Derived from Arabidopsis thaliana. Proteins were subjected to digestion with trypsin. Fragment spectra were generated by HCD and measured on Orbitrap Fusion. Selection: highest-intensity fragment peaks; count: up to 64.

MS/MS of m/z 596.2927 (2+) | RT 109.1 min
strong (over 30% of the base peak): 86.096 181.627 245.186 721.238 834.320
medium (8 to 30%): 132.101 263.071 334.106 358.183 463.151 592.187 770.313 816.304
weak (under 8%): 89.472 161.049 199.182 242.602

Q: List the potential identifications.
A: DM(+15.99)AEEELIIL [99%]

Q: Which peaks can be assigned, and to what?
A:
mz,ion
86.096,imm L/I
132.101,y1
245.186,y2
263.071,b2
334.106,b3
463.151,b4
592.187,b5
721.238,b6
816.304,b7-H2O
834.320,b7